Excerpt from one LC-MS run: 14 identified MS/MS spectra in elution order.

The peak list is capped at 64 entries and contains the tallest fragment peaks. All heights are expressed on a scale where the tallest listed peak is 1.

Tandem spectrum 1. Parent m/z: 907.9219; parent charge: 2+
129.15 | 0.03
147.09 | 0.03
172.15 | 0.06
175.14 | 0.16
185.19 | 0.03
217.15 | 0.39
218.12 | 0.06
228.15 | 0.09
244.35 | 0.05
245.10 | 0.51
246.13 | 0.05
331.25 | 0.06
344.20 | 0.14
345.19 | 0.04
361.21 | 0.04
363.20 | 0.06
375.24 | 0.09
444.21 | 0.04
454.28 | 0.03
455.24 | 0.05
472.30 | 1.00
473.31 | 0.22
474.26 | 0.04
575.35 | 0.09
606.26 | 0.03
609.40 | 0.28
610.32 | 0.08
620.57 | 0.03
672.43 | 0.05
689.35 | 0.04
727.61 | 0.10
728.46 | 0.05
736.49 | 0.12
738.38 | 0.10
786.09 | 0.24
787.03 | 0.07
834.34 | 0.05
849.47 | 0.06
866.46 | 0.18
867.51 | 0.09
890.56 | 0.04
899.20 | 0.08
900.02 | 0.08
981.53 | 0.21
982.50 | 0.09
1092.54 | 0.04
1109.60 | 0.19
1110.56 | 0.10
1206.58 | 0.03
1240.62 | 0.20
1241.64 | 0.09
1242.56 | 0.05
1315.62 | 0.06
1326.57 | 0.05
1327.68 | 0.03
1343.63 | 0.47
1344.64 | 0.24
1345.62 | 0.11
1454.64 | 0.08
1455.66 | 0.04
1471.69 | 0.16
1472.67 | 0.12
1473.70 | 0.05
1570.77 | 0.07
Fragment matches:
y1	175.14
y3	375.24
y5	609.40
y6	738.38
y7	866.46
y8	981.53
y9	1109.60
y10	1240.62
y11	1343.63
y12	1471.69
y12++	736.49
y13	1570.77
y13++	786.09
b2	245.10
b3	344.20
b5	575.35
b7	834.34
b10	1206.58
y7-NH3	849.47
y9-NH3	1092.54
y12-NH3	1454.64
y12-H2O++	727.61
b4-NH3	455.24
b6-NH3	689.35
a2	217.15
a4	444.21
a11	1315.62
y4 or b4	472.30
precursor-H2O++	899.20
y5 13C	610.32
y7 13C	867.51
y8 13C	982.50
y9 13C	1110.56
y10 13C	1241.64
y11 13C	1344.64
y12-NH3 13C	1455.66
y12 13C	1472.67
ID: MLVQCMQDQEHPSIR (very likely, 90%)
Protein's organism: Homo sapiens

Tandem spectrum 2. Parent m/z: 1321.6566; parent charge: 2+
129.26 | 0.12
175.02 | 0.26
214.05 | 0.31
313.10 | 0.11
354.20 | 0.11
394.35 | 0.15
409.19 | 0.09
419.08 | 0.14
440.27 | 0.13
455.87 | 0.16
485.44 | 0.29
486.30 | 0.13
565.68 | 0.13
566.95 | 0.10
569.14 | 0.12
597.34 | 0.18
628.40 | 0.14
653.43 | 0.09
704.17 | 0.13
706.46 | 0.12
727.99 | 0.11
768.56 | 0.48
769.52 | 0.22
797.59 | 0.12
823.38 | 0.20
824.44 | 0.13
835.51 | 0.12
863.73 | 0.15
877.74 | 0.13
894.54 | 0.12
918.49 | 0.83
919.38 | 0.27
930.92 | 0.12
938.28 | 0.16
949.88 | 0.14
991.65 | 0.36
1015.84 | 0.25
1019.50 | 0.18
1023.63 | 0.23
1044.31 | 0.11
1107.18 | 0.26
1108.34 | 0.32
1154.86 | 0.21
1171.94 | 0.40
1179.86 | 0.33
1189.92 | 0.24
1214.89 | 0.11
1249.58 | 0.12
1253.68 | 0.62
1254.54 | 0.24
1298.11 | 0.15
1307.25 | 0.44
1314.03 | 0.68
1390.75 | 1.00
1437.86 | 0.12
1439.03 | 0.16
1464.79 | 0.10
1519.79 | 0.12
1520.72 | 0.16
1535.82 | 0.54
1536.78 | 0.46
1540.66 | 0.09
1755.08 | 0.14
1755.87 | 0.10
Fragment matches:
y1	175.02
y10	991.65
y14	1464.79
y15	1535.82
y15++	768.56
y21++	1023.63
y25++	1179.86
b3	214.05
b8	597.34
b16	1249.58
a5	354.20
a8	569.14
y15 13C	1536.78
ID: AAAAPGASPSPGGDAAWSEAGPGPRPLAR (very likely, 90%)
Precursor mass error: -0.4 ppm | Backbone bonds with an ion: 8 of 28 | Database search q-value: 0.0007 | Protein's organism: Homo sapiens | Order not shown by the fragments: P5-S8, P9-D14, W17-E19, A20-A28

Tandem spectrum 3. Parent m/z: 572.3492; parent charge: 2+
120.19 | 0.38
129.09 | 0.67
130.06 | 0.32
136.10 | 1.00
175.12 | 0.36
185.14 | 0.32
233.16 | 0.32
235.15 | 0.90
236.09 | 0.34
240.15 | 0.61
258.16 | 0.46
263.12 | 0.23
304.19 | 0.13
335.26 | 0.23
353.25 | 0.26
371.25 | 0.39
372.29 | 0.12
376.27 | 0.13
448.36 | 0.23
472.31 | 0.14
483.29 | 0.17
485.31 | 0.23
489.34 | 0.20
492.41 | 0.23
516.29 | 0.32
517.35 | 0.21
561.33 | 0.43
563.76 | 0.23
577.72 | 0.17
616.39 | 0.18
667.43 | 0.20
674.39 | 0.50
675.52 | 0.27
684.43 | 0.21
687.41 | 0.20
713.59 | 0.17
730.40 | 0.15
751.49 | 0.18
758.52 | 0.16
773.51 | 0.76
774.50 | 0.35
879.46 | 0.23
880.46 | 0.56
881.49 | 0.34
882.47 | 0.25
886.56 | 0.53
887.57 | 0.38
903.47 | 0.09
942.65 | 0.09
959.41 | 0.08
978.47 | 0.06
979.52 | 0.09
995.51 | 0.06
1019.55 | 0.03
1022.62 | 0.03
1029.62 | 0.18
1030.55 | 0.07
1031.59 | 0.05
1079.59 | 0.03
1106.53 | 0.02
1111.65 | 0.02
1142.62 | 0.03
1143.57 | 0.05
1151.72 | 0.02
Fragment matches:
y1	175.12
y3	335.26
y4	448.36
y5	561.33
y6	674.39
y7	773.51
y8	886.56
b2	258.16
b3	371.25
b9++	485.31
b2-H2O	240.15
b3-H2O	353.25
b3 13C	372.29
y6 13C	675.52
y7 13C	774.50
y8 13C	887.57
ID: EKIVILLCGR (very likely, 90%)
Protein's organism: Homo sapiens

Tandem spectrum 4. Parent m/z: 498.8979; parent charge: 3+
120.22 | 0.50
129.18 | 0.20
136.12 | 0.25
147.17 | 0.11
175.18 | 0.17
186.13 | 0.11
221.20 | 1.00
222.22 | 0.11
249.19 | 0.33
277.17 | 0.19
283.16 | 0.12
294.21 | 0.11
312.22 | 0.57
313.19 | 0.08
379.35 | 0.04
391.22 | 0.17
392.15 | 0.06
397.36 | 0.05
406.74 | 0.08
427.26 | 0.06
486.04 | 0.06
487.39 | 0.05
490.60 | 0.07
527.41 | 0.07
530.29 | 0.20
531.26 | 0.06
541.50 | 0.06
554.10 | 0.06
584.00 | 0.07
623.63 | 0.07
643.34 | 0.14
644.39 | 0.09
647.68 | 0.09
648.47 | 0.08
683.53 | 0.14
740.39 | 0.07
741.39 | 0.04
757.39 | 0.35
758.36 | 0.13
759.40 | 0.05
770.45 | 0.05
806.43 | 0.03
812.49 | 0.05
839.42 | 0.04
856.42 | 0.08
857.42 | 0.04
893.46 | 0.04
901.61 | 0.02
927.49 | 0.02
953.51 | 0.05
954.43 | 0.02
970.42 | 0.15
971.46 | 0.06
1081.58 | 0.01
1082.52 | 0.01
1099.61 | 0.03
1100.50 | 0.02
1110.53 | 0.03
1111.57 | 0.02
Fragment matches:
y1	175.18
y2	312.22
y3	427.26
y4	530.29
y5	643.34
y6	757.39
y6++	379.35
y7	856.42
y8	970.42
y8++	486.04
y9	1099.61
b2	249.19
y2-H2O	294.21
y6-NH3	740.39
y7-NH3	839.42
y8-NH3	953.51
a2	221.20
imm. F	120.22
y4 13C	531.26
y6-NH3 13C	741.39
y6 13C	758.36
y7 13C	857.42
y8-NH3 13C	954.43
y8 13C	971.46
y9 13C	1100.50
ID: TFFENVNLCDHR (very likely, 90%)
Protein's organism: Homo sapiens

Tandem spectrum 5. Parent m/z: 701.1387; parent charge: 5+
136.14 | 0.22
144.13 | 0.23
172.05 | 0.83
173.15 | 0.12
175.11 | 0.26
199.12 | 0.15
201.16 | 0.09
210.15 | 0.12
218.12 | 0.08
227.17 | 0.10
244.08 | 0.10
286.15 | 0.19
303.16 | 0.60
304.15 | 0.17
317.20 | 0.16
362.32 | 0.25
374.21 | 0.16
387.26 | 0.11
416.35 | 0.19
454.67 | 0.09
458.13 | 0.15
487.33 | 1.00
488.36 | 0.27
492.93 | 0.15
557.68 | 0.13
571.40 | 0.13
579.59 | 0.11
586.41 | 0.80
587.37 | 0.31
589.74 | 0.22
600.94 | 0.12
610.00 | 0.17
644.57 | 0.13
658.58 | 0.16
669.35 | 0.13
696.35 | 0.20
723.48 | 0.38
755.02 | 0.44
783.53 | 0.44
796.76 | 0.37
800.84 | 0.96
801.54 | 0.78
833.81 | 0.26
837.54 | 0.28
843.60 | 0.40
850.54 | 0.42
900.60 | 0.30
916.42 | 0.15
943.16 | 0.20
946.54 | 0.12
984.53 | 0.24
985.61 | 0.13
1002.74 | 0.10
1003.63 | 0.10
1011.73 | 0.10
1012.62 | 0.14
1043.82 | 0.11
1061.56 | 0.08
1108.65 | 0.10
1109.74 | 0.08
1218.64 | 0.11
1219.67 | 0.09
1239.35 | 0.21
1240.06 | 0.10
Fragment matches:
y1	175.11
y3	317.20
y4	416.35
y5	487.33
y6	586.41
y7	723.48
y7++	362.32
y8	837.54
y9	984.53
y9++	492.93
y11	1218.64
y11++	610.00
y17++	943.16
y18++	1011.73
y25+++	916.42
y28+++	1043.82
b2	172.05
b3	303.16
b4	374.21
b22+++	796.76
b3-NH3	286.15
b17-H2O++	900.60
a2	144.13
imm. Y	136.14
y5 13C	488.36
y6 13C	587.37
y9 13C	985.61
y11 13C	1219.67
ID: NGMAIIRPPGHHAQHSLMDGYCMFNHVAVAAR (very likely, 90%)
Protein's organism: Homo sapiens

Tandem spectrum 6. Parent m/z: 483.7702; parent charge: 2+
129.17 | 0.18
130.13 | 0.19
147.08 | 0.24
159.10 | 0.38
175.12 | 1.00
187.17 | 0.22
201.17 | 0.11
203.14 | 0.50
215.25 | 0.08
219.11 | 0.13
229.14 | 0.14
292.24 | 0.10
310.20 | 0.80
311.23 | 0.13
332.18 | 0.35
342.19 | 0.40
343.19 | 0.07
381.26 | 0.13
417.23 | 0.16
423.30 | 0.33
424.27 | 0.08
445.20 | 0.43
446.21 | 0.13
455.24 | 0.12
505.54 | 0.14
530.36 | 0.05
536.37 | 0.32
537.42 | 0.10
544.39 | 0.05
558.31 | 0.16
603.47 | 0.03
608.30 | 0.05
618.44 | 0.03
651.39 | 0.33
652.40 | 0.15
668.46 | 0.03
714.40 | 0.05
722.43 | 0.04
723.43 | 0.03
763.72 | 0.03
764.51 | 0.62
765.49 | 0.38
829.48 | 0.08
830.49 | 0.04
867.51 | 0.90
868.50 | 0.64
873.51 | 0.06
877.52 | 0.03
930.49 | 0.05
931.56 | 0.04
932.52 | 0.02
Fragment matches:
y1	147.08
y2	310.20
y3	423.30
y4	536.37
y5	651.39
y6	764.51
y7	867.51
b2	203.14
b5	544.39
y1-H2O	129.17
y1-NH3	130.13
y2-H2O	292.24
a2	175.12
y3 13C	424.27
y4 13C	537.42
y5 13C	652.40
y6 13C	765.49
y7 13C	868.50
ID: VCLDIIYK (very likely, 90%)
Protein's organism: Homo sapiens

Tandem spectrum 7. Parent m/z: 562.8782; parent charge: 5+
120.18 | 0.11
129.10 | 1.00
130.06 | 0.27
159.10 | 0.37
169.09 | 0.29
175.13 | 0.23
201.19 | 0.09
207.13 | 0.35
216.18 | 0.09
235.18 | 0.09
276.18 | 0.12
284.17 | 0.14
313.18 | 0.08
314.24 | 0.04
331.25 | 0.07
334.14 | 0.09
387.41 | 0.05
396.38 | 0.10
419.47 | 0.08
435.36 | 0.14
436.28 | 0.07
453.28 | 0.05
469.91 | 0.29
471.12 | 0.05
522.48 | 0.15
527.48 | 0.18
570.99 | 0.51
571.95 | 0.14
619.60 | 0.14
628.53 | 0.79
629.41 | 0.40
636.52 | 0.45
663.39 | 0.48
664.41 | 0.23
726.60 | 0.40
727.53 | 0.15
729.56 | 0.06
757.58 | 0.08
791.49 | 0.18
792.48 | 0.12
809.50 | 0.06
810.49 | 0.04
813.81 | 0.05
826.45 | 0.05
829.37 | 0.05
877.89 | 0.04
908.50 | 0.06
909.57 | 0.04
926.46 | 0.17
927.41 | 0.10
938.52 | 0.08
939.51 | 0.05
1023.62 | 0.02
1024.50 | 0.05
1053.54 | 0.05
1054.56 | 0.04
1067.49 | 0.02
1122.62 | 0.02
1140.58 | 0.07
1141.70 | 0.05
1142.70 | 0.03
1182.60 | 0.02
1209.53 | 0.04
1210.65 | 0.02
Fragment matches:
y1	175.13
y3	435.36
y5	663.39
y6	791.49
y7	938.52
y8	1053.54
y8++	527.48
y9	1140.58
y9++	570.99
y10++	636.52
y11++	729.56
b3	331.25
b8	809.50
b12++	628.53
y9-H2O	1122.62
b3-H2O	313.18
y6++ or b8-H2O++	396.38
imm. F	120.18
imm. W	159.10
y5 13C	664.41
y6 13C	792.48
y7 13C	939.51
y8 13C	1054.56
y9 13C	1141.70
ID: DSKPPGNLKECSPWMSDFKVEFLR (very likely, 90%)
Protein's organism: Homo sapiens

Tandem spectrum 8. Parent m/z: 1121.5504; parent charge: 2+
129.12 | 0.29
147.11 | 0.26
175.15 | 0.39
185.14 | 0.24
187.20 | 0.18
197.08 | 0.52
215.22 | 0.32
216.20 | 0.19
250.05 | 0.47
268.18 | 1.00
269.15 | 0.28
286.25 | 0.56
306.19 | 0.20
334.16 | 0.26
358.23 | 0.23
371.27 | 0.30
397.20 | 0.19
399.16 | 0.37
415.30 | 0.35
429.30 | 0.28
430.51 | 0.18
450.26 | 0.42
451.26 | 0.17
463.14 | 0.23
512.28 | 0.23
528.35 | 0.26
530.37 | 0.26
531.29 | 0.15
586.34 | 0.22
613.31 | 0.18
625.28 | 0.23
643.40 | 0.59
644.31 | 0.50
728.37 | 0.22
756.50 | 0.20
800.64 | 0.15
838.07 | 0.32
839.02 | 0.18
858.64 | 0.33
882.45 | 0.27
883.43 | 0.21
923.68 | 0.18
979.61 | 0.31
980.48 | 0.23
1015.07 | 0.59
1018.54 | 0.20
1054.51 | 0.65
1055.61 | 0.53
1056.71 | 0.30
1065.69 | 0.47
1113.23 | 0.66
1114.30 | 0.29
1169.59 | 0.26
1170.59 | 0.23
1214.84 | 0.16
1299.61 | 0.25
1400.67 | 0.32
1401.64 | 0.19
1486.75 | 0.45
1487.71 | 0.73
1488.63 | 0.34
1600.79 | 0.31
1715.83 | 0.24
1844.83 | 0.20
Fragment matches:
y1	147.11
y2	250.05
y4	450.26
y5	613.31
y7	882.45
y9	1054.51
y10	1169.59
y13	1486.75
y14++	800.64
b2	215.22
b3	286.25
b4	399.16
b5	528.35
b6	643.40
b7	756.50
y1-H2O	129.12
b2-H2O	197.08
b3-H2O	268.18
b6-H2O	625.28
a2	187.20
a4	371.27
a7	728.37
y4 13C	451.26
y9 13C	1055.61
ID: ITALEDISTEDGDRLYSLCK (very likely, 90%)
Protein's organism: Homo sapiens

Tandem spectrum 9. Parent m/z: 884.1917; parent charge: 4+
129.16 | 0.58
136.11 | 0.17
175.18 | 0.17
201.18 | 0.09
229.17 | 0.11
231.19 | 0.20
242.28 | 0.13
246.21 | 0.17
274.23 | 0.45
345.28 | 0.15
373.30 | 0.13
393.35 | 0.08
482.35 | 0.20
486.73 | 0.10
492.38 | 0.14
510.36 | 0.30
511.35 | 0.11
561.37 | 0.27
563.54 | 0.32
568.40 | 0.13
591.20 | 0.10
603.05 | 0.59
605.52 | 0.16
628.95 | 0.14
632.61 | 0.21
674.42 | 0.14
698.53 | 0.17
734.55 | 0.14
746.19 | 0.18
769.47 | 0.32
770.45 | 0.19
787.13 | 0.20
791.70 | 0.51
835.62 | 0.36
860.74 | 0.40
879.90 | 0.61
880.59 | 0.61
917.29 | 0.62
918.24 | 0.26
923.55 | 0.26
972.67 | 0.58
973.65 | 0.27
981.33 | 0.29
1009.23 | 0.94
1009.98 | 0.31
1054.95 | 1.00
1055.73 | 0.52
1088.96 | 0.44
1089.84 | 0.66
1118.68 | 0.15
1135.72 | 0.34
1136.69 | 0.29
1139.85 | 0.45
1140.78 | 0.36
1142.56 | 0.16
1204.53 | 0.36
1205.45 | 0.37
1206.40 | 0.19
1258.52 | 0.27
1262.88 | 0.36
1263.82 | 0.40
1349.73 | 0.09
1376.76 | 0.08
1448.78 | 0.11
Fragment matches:
y3	393.35
y4	492.38
y5	605.52
y6	734.55
y7	835.62
y8	972.67
y9	1135.72
y10	1263.82
y10++	632.61
y11	1376.76
y14++	860.74
y15++	917.29
y16++	981.33
y18++	1088.96
y19++	1139.85
y20++	1205.45
y21++	1262.88
y26+++	1009.23
y27+++	1054.95
b3	274.23
b4	373.30
b5	510.36
b8	769.47
b11++	563.54
b12++	628.95
y2-NH3	229.17
y9-NH3	1118.68
a4	345.28
a5	482.35
b2 or y1	175.18
y2 or a3	246.21
y9++ or b16+++	568.40
precursor-H2O++++	879.90
imm. Y	136.11
b5 13C	511.35
b8 13C	770.45
y8 13C	973.65
y9 13C	1136.69
ID: ACVVHGSDLKDMTSEQLDDILKYHTEIVFAR (very likely, 90%)
Protein's organism: Homo sapiens

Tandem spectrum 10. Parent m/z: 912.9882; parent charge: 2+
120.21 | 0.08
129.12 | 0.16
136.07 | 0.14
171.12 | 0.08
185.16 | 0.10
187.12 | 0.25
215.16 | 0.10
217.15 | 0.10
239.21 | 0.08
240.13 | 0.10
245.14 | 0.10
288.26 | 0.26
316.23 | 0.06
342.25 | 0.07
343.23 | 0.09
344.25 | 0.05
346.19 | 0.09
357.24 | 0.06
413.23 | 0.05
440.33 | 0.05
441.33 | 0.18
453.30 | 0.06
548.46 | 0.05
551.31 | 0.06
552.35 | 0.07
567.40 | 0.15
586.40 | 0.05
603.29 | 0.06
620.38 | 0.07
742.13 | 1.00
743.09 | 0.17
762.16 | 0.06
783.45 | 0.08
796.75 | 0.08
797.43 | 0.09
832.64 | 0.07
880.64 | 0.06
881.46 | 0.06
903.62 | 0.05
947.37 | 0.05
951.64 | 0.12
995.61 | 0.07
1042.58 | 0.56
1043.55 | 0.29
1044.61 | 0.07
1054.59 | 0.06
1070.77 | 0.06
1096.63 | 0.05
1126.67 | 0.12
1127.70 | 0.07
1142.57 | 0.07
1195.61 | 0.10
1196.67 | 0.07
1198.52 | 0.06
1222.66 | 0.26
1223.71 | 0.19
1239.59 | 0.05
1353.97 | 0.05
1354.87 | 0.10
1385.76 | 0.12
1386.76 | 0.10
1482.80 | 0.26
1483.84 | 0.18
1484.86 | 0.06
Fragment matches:
y2	288.26
y10	1042.58
y13	1385.76
y14	1482.80
y14++	742.13
b2	215.16
b3	343.23
b4	440.33
b7	783.45
b8	880.64
a2	187.12
imm. F	120.21
y10 13C	1043.55
y13 13C	1386.76
y14 13C	1483.84
ID: TIQPPFVPTLCGPADLR (very likely, 90%)
Protein's organism: Homo sapiens

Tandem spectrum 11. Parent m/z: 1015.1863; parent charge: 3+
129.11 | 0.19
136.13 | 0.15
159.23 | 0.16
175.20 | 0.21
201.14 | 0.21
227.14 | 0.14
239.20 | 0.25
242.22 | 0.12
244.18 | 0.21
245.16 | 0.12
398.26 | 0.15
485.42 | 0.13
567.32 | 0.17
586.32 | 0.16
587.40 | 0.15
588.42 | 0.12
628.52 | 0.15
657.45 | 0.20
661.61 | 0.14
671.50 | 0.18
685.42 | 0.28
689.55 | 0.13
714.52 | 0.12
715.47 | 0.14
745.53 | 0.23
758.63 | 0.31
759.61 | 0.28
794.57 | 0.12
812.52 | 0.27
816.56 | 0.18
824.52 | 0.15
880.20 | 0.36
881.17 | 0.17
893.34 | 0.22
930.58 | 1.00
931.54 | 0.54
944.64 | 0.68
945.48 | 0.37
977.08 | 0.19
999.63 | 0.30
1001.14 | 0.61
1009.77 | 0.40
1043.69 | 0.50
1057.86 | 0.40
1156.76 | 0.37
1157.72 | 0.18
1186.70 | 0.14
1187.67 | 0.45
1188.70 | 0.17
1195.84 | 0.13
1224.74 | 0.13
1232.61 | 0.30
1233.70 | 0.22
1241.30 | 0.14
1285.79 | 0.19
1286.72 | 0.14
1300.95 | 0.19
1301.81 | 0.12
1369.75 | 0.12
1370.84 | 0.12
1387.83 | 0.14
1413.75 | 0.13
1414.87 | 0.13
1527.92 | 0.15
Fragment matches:
y1	175.20
y5	587.40
y8	930.58
y9	1043.69
y10	1156.76
y11	1285.79
y12	1413.75
y13	1527.92
y17++	999.63
y25+++	977.08
b6	714.52
b11	1232.61
b12	1369.75
b12++	685.42
b15++	880.20
b16++	944.64
b17++	1001.14
b18++	1057.86
a2	201.14
y8 13C	931.54
y10 13C	1157.72
b11 13C	1233.70
y11 13C	1286.72
b12 13C	1370.84
y12 13C	1414.87
ID: DIESIRNFAADHFNQEILPVFLNANR (very likely, 90%)
Precursor mass error: +1.9 ppm | Backbone bonds with an ion: 13 of 25 | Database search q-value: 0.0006 | Protein's organism: Homo sapiens | Order not shown by the fragments: I2-R6, N7-A9, A10-D11, P19-F21, L22-N25

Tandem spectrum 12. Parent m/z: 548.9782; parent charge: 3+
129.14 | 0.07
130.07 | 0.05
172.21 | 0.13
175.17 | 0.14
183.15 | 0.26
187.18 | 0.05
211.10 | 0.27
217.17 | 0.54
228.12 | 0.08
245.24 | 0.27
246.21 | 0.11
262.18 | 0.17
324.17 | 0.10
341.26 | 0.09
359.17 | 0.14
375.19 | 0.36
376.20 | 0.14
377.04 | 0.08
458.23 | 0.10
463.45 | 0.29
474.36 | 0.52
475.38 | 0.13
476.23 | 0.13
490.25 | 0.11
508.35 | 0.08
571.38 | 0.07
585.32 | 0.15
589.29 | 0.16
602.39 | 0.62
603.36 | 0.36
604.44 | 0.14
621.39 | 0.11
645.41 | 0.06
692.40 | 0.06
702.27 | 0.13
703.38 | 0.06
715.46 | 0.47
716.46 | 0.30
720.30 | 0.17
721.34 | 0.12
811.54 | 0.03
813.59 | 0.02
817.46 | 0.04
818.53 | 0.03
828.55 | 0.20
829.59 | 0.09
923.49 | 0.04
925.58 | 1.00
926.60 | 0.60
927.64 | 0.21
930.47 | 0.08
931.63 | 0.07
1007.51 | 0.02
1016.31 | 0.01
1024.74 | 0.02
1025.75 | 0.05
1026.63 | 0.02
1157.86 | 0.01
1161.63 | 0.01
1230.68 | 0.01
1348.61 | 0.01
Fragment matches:
y1	175.17
y2	262.18
y3	375.19
y4	474.36
y5	602.39
y6	715.46
y7	828.55
y8	925.58
y8++	463.45
y9	1024.74
b2	245.24
b5	490.25
b6	621.39
b7	720.30
b8	817.46
b9	930.47
y5-NH3	585.32
y7-NH3	811.54
b2-NH3	228.12
b7-H2O	702.27
a2	217.17
y4 13C	475.38
b7-H2O 13C	703.38
y7 13C	829.59
y8 13C	926.60
ID: MITGSMVPLLQVISR (near certain, 99%)
Precursor mass error: +1.5 ppm | Backbone bonds with an ion: 11 of 14 | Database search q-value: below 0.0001 | Protein's organism: Homo sapiens | Order not shown by the fragments: M1-I2, T3-S5

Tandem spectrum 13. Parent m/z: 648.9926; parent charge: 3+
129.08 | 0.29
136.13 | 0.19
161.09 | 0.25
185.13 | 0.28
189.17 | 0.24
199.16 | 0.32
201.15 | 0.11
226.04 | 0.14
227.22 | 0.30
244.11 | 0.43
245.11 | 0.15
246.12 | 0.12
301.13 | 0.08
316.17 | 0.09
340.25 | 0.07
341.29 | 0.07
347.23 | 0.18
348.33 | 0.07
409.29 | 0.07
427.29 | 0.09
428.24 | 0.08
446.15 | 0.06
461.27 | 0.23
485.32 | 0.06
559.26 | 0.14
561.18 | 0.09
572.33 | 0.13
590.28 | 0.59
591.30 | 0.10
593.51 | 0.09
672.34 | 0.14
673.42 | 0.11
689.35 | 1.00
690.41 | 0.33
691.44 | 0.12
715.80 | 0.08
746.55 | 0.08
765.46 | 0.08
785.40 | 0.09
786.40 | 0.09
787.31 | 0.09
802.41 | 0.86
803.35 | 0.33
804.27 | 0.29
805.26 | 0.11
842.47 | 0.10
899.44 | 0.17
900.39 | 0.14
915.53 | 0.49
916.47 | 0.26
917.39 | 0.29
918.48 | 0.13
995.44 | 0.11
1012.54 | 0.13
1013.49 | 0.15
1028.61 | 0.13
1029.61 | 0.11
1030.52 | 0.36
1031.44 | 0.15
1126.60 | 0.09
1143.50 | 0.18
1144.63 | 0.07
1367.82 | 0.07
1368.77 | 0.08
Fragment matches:
y2	244.11
y3	347.23
y4	461.27
y5	590.28
y6	689.35
y7	802.41
y8	915.53
y9	1028.61
y12	1367.82
b2	189.17
b9	917.39
b10	1030.52
b11	1143.50
y1-H2O	129.08
y2-NH3	227.22
y6-NH3	672.34
b6-NH3	561.18
b8-H2O	786.40
b9-H2O	899.44
b10-NH3	1013.49
a2	161.09
b11++ or y5-H2O	572.33
y7-NH3 or y14++	785.40
y5 13C	591.30
y6 13C	690.41
y7 13C	803.35
y8 13C	916.47
b9 13C	918.48
b10 13C	1031.44
b11 13C	1144.63
ID: GMGMNSPELLLLVENCPK (very likely, 90%)
Protein's organism: Homo sapiens

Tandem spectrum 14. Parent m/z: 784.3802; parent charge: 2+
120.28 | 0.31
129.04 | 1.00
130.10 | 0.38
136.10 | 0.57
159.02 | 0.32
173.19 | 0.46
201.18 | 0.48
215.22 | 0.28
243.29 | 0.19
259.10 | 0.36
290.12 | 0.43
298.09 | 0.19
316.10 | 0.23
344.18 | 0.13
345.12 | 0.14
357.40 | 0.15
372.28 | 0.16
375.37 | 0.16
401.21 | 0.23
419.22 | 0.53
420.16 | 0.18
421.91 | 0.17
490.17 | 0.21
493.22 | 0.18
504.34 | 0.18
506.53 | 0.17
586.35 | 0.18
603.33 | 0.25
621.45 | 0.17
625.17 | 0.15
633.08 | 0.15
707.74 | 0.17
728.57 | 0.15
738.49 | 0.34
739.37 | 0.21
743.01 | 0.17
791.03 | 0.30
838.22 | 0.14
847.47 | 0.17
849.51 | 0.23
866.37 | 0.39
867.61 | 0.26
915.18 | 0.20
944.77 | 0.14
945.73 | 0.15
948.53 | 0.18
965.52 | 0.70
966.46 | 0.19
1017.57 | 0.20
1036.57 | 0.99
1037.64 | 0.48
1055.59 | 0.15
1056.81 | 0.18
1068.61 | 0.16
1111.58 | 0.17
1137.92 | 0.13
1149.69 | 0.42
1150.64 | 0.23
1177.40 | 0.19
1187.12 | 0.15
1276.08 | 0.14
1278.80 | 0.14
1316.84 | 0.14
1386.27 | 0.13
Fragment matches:
y6	738.49
y7	866.37
y8	965.52
y9	1036.57
y10	1149.69
y11	1278.80
b3	290.12
b4	419.22
b6	603.33
y7-NH3	849.51
y8-NH3	948.53
b4-H2O	401.21
a5	504.34
imm. F	120.28
b4 13C	420.16
y6 13C	739.37
y8 13C	966.46
y9 13C	1037.64
y10 13C	1150.64
ID: CGEEIAVQFVDMVK (very likely, 90%)
Protein's organism: Homo sapiens

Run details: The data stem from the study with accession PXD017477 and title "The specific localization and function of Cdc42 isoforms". Biological source: Homo sapiens. GFP-Trap pull-down from transfected HEK cell lysates, on-bead trypsin/LysC digestion, C18 StageTip desalting; nanoLC C18 50 cm, 100 min gradient, Orbitrap Fusion with HCD and ion-trap MS/MS; Sequest HT/Proteome Discoverer search results (.msf). Cleavage enzyme: trypsin. Measured on Orbitrap Fusion (HCD). Fragment tolerance: 0.5 m/z.